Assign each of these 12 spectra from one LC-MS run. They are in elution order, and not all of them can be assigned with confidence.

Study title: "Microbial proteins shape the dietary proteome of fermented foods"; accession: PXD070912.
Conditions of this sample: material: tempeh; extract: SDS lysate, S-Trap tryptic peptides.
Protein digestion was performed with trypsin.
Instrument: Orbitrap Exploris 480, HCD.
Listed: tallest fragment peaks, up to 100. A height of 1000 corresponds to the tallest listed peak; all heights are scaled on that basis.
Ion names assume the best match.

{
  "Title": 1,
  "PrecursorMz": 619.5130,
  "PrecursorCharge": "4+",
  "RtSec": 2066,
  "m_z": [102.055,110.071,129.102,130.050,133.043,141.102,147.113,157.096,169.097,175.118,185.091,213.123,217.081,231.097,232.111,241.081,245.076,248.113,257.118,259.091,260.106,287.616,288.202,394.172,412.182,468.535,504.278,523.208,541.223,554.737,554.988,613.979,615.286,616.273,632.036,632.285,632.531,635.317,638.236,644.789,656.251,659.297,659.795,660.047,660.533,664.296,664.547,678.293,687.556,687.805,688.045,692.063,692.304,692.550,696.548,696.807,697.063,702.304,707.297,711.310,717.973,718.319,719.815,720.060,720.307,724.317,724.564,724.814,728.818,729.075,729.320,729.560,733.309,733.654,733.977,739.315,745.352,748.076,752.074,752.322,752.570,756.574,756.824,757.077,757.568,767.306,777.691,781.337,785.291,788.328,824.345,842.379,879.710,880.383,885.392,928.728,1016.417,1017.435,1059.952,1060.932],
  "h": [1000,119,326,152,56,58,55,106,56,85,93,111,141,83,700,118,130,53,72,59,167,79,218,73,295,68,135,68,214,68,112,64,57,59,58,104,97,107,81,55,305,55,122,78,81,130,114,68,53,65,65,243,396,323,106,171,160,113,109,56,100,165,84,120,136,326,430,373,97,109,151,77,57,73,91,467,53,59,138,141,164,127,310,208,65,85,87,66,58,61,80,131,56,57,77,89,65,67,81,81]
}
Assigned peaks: 147.113 -> y1 | 1016.417 -> y16^2 | 1059.952 -> y17^2 | 739.315 -> y18^3 | 554.737 -> y18^4 | 260.106 -> b2 | 129.102 -> y1-18 | 711.310 -> y5-17 | 133.043 -> a1 | 232.111 -> a2 | 102.055 -> Imm-E | 110.071 -> Imm-H | 554.988 -> y18^4 13C
Rank 1: C[+57.0215]VPSGTYGNKHEC[+57.0215]PC[+57.0215]YRDM[+15.9949]K
P(correct): 0.60
Other possibilities: -

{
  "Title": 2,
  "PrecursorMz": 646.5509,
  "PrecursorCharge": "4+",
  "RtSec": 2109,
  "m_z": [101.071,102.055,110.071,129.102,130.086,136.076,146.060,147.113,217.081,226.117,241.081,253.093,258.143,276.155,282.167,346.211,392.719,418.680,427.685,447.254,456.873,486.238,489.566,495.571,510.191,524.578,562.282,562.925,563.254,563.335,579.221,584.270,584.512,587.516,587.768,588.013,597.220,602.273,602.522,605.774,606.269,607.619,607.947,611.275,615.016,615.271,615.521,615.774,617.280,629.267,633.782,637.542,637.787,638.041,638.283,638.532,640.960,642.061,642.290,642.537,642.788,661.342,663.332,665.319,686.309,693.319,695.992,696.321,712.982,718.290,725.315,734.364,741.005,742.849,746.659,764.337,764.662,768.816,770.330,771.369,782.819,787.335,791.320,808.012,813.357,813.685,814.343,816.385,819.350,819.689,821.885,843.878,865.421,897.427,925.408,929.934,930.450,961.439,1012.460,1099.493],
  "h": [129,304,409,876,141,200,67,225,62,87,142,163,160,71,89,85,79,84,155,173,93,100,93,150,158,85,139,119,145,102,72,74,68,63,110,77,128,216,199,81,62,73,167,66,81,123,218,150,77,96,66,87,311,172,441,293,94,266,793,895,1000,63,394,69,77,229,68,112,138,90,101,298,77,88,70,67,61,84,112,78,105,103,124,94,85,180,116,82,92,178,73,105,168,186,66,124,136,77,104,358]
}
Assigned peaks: 147.113 -> y1 | 346.211 -> y3 | 447.254 -> y4 | 562.282 -> y5 | 663.332 -> y6 | 734.364 -> y7 | 897.427 -> y8 | 1012.460 -> y9 | 1099.493 -> y10 | 771.369 -> y14^2 | 821.885 -> y15^2 | 865.421 -> y16^2 | 929.934 -> y17^2 | 253.093 -> b2 | 510.191 -> b4 | 597.220 -> b5 | 725.315 -> b6 | 427.685 -> b7^2 | 629.267 -> b11^2 | 693.319 -> b12^2 | 742.849 -> b13^2 | 495.571 -> b13^3 | 524.578 -> b14^3 | 843.878 -> b15^2 | 562.925 -> b15^3 | 925.408 -> b16^2 | 617.280 -> b16^3 | 640.960 -> b17^3 | 712.982 -> b19^3 | 746.659 -> b20^3 | 770.330 -> b21^3 | 129.102 -> y1-18 | 130.086 -> y1-17 | 258.143 -> y2-17 | 579.221 -> b5-18 | 418.680 -> b7-18^2 | 563.254 -> b10-18^2 | 642.061 -> parent-18^4 | 642.290 -> parent-17^4 | 217.081 -> internal-ES | 101.071 -> Imm-Q | 102.055 -> Imm-E | 110.071 -> Imm-H | 136.076 -> Imm-Y | 642.537 -> parent-17^4 13C | 642.788 -> parent-17^4 13C2
Rank 1: HDQESKESTTNKVSDYATDTAQK
P(correct): 0.99
Other possibilities: -

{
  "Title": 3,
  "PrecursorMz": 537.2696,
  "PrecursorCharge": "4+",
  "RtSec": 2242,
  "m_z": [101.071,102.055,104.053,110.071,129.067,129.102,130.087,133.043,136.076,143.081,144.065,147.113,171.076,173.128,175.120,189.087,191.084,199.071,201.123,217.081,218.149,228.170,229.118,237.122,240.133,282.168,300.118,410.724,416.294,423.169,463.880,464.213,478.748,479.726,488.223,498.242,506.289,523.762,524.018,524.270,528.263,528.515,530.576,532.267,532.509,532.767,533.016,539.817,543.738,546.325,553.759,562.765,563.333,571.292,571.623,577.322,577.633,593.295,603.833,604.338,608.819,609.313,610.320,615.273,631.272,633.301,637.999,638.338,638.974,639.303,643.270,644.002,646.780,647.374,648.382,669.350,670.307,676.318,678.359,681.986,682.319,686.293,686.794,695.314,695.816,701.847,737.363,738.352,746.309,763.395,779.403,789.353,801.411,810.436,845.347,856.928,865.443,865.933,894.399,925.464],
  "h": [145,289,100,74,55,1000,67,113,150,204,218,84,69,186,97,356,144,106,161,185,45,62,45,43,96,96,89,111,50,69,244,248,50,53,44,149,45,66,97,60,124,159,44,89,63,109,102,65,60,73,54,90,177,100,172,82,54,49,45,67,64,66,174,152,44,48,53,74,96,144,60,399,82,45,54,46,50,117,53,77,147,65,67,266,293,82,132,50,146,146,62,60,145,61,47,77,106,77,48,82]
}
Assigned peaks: 147.113 -> y1 | 218.149 -> y2 | 546.325 -> y5 | 647.374 -> y6 | 810.436 -> y7 | 925.464 -> y8 | 608.819 -> y10^2 | 701.847 -> y12^2 | 737.363 -> y13^2 | 865.443 -> y15^2 | 610.320 -> y16^3 | 644.002 -> y17^3 | 217.081 -> b2 | 801.411 -> b8 | 129.102 -> y1-18 | 130.087 -> y1-17 | 201.123 -> y2-17 | 856.928 -> y15-17^2 | 199.071 -> b2-18 | 300.118 -> b3-18 | 189.087 -> a2 | 532.767 -> parent-18^4 | 533.016 -> parent-17^4 | 101.071 -> Imm-Q | 102.055 -> Imm-E | 136.076 -> Imm-Y
Rank 1: DTTVQKAGEYKDYTAEKAK
P(correct): 0.99
Other possibilities: -

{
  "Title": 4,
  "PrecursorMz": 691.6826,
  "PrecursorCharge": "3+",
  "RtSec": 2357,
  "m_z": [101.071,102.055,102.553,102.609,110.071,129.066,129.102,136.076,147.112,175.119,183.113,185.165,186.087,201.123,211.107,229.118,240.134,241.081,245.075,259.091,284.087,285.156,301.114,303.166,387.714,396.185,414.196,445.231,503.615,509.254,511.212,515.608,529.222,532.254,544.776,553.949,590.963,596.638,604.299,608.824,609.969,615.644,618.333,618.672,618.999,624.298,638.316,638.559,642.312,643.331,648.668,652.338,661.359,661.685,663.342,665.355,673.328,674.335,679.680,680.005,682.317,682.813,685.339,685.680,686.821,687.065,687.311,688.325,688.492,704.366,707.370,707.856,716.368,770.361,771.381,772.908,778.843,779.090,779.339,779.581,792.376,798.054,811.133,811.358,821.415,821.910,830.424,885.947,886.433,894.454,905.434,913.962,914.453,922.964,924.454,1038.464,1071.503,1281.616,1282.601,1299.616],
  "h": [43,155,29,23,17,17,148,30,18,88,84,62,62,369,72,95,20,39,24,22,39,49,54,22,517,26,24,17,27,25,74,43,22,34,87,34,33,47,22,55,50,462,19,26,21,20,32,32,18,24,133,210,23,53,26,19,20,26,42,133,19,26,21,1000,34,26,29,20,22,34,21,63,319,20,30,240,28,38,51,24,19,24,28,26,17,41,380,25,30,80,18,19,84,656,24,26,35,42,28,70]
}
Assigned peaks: 175.119 -> y1 | 387.714 -> y7^2 | 445.231 -> y8^2 | 509.254 -> y9^2 | 544.776 -> y10^2 | 608.824 -> y11^2 | 652.338 -> y12^2 | 716.368 -> y13^2 | 772.908 -> y14^2 | 830.424 -> y15^2 | 894.454 -> y16^2 | 596.638 -> y16^3 | 922.964 -> y17^2 | 615.644 -> y17^3 | 648.668 -> y18^3 | 229.118 -> b2 | 414.196 -> b4 | 529.222 -> b5 | 642.312 -> b6 | 770.361 -> b7 | 1299.616 -> b12 | 914.453 -> b17^2 | 1071.503 -> y10-17 | 643.331 -> y12-18^2 | 707.370 -> y13-18^2 | 707.856 -> y13-17^2 | 821.415 -> y15-18^2 | 821.910 -> y15-17^2 | 885.947 -> y16-17^2 | 913.962 -> y17-18^2 | 211.107 -> b2-18 | 396.185 -> b4-18 | 511.212 -> b5-18 | 624.298 -> b6-18 | 1281.616 -> b12-18 | 1282.601 -> b12-17 | 905.434 -> b17-18^2 | 102.055 -> a1 | 201.123 -> a2 | 685.680 -> parent-18^3 | 186.087 -> internal-GQ | 285.156 -> internal-VGQ | 301.114 -> internal-GQD | 101.071 -> Imm-Q
Rank 1: EVGQDIQSKAQDTREAAAR
P(correct): 0.99
Other possibilities: -

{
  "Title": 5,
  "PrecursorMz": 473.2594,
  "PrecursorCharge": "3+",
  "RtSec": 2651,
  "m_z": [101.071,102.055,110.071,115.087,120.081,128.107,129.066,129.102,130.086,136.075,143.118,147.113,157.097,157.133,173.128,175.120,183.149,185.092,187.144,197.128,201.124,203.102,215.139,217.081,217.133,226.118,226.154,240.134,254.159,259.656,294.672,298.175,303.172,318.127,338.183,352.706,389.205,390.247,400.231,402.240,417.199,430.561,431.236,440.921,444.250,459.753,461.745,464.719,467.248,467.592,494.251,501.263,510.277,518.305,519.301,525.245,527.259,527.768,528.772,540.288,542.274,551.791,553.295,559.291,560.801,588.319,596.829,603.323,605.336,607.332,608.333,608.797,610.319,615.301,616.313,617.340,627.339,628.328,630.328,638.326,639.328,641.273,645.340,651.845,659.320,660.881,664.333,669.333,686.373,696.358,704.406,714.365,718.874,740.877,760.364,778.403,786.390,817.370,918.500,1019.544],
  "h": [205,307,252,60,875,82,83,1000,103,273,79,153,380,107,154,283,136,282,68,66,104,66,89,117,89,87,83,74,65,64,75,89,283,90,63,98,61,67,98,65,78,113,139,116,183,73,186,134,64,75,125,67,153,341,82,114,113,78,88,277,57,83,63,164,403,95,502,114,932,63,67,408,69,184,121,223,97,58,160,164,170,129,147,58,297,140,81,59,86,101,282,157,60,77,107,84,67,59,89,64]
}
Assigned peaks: 175.120 -> y1 | 390.247 -> y3 | 518.305 -> y5 | 259.656 -> y5^2 | 605.336 -> y6 | 303.172 -> y6^2 | 704.406 -> y7 | 352.706 -> y7^2 | 402.240 -> y8^2 | 918.500 -> y9 | 459.753 -> y9^2 | 1019.544 -> y10 | 510.277 -> y10^2 | 560.801 -> y11^2 | 617.340 -> y12^2 | 444.250 -> y13^3 | 185.092 -> b2 | 298.175 -> b3 | 615.301 -> b6 | 714.365 -> b7 | 551.791 -> y11-18^2 | 608.333 -> y12-18^2 | 696.358 -> b7-18 | 157.097 -> a2 | 686.373 -> a7 | 318.127 -> internal-TTD | 417.199 -> internal-TTDV | 627.339 -> internal-PITTDV
Rank 1: SPITTDVVSGASKR
P(correct): 0.99
Other possibilities: -

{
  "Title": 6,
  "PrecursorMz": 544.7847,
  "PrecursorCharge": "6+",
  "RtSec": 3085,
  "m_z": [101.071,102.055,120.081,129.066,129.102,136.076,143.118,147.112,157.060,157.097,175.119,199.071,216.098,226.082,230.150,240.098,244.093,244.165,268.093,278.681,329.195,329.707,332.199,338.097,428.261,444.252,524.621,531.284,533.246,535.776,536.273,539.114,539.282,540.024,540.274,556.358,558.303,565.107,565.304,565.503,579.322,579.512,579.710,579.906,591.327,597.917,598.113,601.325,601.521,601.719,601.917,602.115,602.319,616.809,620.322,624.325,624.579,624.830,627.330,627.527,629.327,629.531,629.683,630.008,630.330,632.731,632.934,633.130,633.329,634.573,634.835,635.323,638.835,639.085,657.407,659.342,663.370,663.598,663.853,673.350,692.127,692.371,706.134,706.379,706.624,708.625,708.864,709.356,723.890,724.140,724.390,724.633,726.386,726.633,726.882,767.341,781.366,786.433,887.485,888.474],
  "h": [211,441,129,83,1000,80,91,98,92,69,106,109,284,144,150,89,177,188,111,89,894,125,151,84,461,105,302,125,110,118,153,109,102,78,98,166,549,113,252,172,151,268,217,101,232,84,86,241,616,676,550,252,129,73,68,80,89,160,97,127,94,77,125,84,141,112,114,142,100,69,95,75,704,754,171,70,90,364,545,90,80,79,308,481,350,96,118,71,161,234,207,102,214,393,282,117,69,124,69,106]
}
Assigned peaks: 175.119 -> y1 | 329.195 -> y3 | 428.261 -> y4 | 556.358 -> y5 | 278.681 -> y5^2 | 657.407 -> y6 | 887.485 -> y8 | 444.252 -> y8^2 | 524.621 -> y15^3 | 558.303 -> y16^3 | 591.327 -> y17^3 | 244.093 -> b2 | 226.082 -> b2-18 | 216.098 -> a2 | 101.071 -> Imm-Q | 102.055 -> Imm-E
Rank 1: NEQAGLVGHRDVTDVTGDRGVTVTETKVPGR
P(correct): 0.90
Other possibilities: -

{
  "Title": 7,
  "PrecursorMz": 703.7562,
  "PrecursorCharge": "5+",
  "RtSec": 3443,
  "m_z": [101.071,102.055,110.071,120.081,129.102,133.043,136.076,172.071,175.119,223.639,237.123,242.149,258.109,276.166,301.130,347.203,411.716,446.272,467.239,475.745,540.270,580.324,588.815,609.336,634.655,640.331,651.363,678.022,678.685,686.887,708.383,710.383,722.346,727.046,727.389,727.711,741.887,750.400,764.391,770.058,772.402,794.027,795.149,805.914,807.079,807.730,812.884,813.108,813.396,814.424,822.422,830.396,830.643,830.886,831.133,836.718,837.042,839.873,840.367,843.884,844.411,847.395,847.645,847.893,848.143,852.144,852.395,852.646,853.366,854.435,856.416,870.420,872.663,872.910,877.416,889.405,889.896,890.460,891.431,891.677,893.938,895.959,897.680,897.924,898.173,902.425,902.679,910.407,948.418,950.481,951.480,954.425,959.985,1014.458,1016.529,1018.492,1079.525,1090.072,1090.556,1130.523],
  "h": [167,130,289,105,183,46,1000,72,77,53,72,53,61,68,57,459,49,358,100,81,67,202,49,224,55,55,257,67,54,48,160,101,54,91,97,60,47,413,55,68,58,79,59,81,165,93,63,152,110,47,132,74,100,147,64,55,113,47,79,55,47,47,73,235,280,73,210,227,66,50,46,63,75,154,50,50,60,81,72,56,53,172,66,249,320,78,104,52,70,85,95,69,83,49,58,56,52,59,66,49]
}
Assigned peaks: 890.460 -> y9 | 750.400 -> y14^2 | 814.424 -> y15^2 | 895.959 -> y16^2 | 959.985 -> y17^2 | 640.331 -> y17^3 | 1016.529 -> y18^2 | 678.022 -> y18^3 | 1090.072 -> y19^2 | 727.046 -> y19^3 | 770.058 -> y20^3 | 467.239 -> b3 | 580.324 -> b4 | 651.363 -> b5 | 708.383 -> b6 | 822.422 -> b7 | 411.716 -> b7^2 | 950.481 -> b8 | 475.745 -> b8^2 | 1079.525 -> b9 | 540.270 -> b9^2 | 129.102 -> y1-18 | 741.887 -> y14-17^2 | 805.914 -> y15-17^2 | 951.480 -> y17-17^2 | 242.149 -> internal-LAG | 101.071 -> Imm-Q | 102.055 -> Imm-E | 120.081 -> Imm-F | 136.076 -> Imm-Y
Rank 1: RFYLAGNQEQEFLQYQPQKQQGGTQSQKGK
P(correct): 0.99
Other possibilities: -
Probable second peptide in the scan: HYDDQGRKVDEYGNVEKQTDEYGNPVHAASVTYVATR (6+), giving 175.119 -> y1 | 276.166 -> y2 | 301.130 -> b2 | 347.203 -> y3 | 446.272 -> y4 | 609.336 -> y5 | 710.383 -> y6

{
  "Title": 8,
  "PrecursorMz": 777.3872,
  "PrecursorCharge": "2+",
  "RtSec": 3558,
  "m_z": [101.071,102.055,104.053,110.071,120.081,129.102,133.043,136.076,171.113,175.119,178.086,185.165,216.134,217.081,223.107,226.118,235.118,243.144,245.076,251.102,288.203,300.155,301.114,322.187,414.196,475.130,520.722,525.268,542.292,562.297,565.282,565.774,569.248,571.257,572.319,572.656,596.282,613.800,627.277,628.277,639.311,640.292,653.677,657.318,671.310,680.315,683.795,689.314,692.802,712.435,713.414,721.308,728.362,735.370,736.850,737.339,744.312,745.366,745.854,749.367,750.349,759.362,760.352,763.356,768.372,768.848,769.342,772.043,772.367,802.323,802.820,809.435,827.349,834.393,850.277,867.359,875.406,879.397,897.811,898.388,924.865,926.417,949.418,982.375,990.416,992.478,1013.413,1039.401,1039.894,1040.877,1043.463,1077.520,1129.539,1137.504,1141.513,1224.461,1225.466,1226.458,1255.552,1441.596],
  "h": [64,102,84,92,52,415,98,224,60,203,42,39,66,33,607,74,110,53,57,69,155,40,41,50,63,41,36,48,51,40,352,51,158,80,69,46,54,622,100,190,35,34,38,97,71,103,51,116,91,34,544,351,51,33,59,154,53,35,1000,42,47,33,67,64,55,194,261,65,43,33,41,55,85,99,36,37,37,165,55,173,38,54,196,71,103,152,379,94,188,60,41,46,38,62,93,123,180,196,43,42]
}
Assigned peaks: 175.119 -> y1 | 750.349 -> y7 | 879.397 -> y8 | 992.478 -> y9 | 1129.539 -> y10 | 613.800 -> y11^2 | 671.310 -> y12^2 | 562.297 -> b5 | 596.282 -> b10-17^2 | 185.165 -> a2 | 101.071 -> Imm-Q | 102.055 -> Imm-E | 110.071 -> Imm-H | 120.081 -> Imm-F
Rank 1: VLDPHIEEQFGGGR
P(correct): 0.99
Other possibilities: -
Probable second peptide in the scan: IGENKDAM[+15.9949]DGWFR (2+), giving 171.113 -> b2 | 300.155 -> b3 | 322.187 -> y2 | 414.196 -> b4 | 542.292 -> b5 | 657.318 -> b6 | 680.315 -> y5 | 827.349 -> y6 | 898.388 -> y7 | 990.416 -> b9 | 1013.413 -> y8 | 1141.513 -> y9 | 1255.552 -> y10

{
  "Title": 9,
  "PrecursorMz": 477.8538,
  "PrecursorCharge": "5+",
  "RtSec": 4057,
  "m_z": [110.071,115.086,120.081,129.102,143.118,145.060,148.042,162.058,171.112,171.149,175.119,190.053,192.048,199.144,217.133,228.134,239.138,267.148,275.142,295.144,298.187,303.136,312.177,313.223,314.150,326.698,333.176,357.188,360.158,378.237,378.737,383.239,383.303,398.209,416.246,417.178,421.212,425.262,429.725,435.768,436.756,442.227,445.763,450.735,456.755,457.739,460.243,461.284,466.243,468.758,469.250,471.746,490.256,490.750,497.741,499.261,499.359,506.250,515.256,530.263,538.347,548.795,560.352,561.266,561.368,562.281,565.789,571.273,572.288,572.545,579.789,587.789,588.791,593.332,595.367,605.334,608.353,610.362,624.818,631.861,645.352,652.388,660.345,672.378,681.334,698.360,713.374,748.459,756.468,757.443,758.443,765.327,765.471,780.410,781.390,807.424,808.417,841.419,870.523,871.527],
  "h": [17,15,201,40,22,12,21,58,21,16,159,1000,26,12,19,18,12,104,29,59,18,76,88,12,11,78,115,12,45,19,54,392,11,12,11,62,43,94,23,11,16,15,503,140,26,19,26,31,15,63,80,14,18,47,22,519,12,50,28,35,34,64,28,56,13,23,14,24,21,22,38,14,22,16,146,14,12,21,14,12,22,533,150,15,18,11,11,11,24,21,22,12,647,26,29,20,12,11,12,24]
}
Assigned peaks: 175.119 -> y1 | 450.735 -> y7^2 | 499.261 -> y8^2 | 333.176 -> y8^3 | 548.795 -> y9^2 | 605.334 -> y10^2 | 228.134 -> b2 | 698.360 -> b6 | 398.209 -> b7^2 | 471.746 -> b8^2 | 515.256 -> b9^2 | 588.791 -> b10^2 | 442.227 -> y7-17^2 | 490.256 -> y8-18^2 | 490.750 -> y8-17^2 | 713.374 -> y12-18^2 | 681.334 -> b6-17 | 506.250 -> b9-18^2 | 579.789 -> b10-18^2 | 357.188 -> internal-KNN | 120.081 -> Imm-F
Rank 1: QVKNNNPFSFLVPPQESQRR
P(correct): 0.99
Other possibilities: -

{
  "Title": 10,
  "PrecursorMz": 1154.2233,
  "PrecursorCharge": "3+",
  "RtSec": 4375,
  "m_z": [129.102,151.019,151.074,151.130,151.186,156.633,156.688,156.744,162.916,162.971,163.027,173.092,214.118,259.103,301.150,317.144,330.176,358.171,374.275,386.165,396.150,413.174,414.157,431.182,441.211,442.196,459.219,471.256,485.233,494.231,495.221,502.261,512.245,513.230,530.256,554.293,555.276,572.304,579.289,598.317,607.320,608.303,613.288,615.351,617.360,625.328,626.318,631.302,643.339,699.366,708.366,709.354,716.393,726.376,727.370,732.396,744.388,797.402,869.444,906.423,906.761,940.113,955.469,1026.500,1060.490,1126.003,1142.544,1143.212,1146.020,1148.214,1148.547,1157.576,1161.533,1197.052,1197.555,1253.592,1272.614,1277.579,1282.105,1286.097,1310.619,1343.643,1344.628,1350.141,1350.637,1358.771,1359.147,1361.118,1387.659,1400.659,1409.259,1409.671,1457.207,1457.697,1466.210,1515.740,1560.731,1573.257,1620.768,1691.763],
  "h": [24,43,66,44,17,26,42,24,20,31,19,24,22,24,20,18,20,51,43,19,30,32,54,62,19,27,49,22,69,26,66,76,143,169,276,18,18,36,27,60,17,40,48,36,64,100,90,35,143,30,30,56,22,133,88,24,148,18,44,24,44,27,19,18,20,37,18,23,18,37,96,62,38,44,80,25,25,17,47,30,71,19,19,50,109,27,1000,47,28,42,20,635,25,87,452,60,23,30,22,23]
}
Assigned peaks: 374.275 -> y3 | 617.360 -> y5 | 732.396 -> y6 | 869.444 -> y7 | 1157.576 -> y9 | 579.289 -> y9^2 | 1272.614 -> y10 | 1343.643 -> y11 | 1457.697 -> y12 | 1620.768 -> y13 | 1691.763 -> y14 | 1060.490 -> y19^2 | 1126.003 -> y20^2 | 1161.533 -> y21^2 | 1197.052 -> y22^2 | 1253.592 -> y23^2 | 1282.105 -> y24^2 | 1310.619 -> y25^2 | 1359.147 -> y26^2 | 1409.671 -> y27^2 | 1466.210 -> y28^2 | 1515.740 -> y29^2 | 173.092 -> b2 | 317.144 -> b4 | 431.182 -> b5 | 530.256 -> b6 | 643.339 -> b7 | 744.388 -> b8 | 955.469 -> b11 | 129.102 -> y1-18 | 1350.141 -> y26-18^2 | 1350.637 -> y26-17^2 | 1400.659 -> y27-18^2 | 1457.207 -> y28-18^2 | 413.174 -> b5-18 | 414.157 -> b5-17 | 512.245 -> b6-18 | 513.230 -> b6-17 | 625.328 -> b7-18 | 626.318 -> b7-17 | 726.376 -> b8-18 | 727.370 -> b8-17 | 502.261 -> a6 | 716.393 -> a8 | 1148.214 -> parent-18^3 | 1148.547 -> parent-17^3 | 214.118 -> internal-NV | 259.103 -> internal-GSN | 301.150 -> internal-SNV | 358.171 -> internal-GSNV | 471.256 -> internal-QDKV | 1197.555 -> y22^2 13C
Rank 1: ATGSNVITPGGLAAMAQSAAAYNADC[+57.0215]KHDQDKVK
P(correct): 0.99
Other possibilities: -

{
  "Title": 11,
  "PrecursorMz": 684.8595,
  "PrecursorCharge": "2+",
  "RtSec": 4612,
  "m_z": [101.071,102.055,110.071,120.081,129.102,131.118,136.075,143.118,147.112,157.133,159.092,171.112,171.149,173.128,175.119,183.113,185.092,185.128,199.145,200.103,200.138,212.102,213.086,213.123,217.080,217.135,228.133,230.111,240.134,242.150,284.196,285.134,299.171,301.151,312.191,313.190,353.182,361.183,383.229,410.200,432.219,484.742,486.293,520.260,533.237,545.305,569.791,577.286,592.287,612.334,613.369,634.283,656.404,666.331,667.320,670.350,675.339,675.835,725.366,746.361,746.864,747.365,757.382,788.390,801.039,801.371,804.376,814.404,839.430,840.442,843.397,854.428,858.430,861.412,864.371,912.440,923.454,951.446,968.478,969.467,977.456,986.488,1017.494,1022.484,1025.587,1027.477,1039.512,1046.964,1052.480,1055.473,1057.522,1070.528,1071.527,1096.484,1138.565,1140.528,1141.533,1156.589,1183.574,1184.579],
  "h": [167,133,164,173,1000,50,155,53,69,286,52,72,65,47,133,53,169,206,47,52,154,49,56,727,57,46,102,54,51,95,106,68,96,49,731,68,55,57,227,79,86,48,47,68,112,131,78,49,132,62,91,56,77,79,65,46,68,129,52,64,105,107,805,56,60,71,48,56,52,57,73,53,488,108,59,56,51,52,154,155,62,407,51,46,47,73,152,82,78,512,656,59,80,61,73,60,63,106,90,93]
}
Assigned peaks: 175.119 -> y1 | 361.183 -> y3 | 432.219 -> y4 | 545.305 -> y5 | 757.382 -> y7 | 858.430 -> y8 | 986.488 -> y9 | 1057.522 -> y10 | 1156.589 -> y11 | 213.123 -> b2 | 312.191 -> b3 | 383.229 -> b4 | 612.334 -> b6 | 968.478 -> y9-18 | 969.467 -> y9-17 | 484.742 -> y9-18^2 | 1039.512 -> y10-18 | 520.260 -> y10-18^2 | 569.791 -> y11-18^2 | 185.128 -> a2 | 284.196 -> a3 | 143.118 -> internal-VA-28 | 171.112 -> internal-VA | 171.149 -> internal-VV-28 | 185.092 -> internal-PD-28 | 199.145 -> internal-VV | 200.103 -> internal-AQ | 212.102 -> internal-QT-18 | 213.086 -> internal-PD | 230.111 -> internal-QT | 242.150 -> internal-IAG | 299.171 -> internal-VAQ | 301.151 -> internal-AQT | 101.071 -> Imm-Q | 102.055 -> Imm-E
Rank 1: [+42.0106]-AVVAQTPDIAGER
P(correct): 0.99
Other possibilities: -

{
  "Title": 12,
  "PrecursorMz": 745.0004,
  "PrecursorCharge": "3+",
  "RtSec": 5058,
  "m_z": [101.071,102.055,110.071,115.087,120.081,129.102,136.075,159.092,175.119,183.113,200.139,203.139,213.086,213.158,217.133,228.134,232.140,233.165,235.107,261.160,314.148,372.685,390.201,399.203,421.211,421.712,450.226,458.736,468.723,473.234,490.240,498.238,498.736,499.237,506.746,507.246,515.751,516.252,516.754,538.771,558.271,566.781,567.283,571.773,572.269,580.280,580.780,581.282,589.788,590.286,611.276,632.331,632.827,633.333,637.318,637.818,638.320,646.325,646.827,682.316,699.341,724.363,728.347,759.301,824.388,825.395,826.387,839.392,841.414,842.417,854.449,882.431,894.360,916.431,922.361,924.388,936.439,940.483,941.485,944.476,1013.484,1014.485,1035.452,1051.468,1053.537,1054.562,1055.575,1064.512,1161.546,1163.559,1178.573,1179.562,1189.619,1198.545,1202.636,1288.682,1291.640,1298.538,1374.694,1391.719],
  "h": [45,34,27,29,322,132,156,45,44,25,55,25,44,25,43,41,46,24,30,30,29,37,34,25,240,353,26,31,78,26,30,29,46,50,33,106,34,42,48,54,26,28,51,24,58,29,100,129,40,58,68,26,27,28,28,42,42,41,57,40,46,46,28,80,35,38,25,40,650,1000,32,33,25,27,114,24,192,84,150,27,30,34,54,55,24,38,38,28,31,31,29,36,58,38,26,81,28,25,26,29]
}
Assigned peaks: 175.119 -> y1 | 232.140 -> y2 | 611.276 -> y5 | 724.363 -> y6 | 839.392 -> y7 | 936.439 -> y8 | 468.723 -> y8^2 | 1051.468 -> y9 | 1198.545 -> y10 | 759.301 -> b8 | 922.361 -> b9 | 1035.452 -> b10 | 110.071 -> Imm-H | 120.081 -> Imm-F | 136.075 -> Imm-Y
Rank 1: FGHGDSSAYLFDPDIYTDGR
P(correct): 0.99
Other possibilities: -